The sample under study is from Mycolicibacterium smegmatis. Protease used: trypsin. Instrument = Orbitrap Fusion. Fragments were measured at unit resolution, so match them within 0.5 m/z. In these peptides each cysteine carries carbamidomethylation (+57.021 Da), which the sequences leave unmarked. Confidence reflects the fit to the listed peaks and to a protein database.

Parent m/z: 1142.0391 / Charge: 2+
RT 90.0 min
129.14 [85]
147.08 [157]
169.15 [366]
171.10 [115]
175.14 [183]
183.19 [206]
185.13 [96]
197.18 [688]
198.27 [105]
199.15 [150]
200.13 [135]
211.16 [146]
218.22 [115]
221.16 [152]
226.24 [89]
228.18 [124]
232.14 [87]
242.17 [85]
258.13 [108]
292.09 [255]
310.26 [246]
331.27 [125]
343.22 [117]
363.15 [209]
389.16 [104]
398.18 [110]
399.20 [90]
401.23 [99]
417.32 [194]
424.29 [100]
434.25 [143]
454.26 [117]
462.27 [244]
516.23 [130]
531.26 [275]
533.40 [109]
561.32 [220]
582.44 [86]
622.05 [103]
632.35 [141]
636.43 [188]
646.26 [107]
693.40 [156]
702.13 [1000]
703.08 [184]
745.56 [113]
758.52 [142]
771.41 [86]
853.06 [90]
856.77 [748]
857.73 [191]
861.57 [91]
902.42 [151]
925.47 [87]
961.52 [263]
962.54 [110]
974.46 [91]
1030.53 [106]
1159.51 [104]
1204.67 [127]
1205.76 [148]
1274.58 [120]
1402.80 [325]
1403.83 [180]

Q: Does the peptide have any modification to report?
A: No, none to report.

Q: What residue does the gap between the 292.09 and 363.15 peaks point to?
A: The gap comes to 71.06. The residue that fits is alanine (A), residue mass 71.04.

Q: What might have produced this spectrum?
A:
- YGAAVVVMAFDEQGQADNLER	very high

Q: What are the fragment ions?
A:
175.14 → y1
221.16 → b2
292.09 → b3
363.15 → b4
417.32 → y3
434.25 → a5
462.27 → b5
531.26 → y4
533.40 → a6
561.32 → b6
632.35 → a7
646.26 → y5
902.42 → y8
1030.53 → y9
1159.51 → y10
1274.58 → y11

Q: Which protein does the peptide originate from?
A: Methionine synthase (metH, A0QZX6), residues 487 to 507.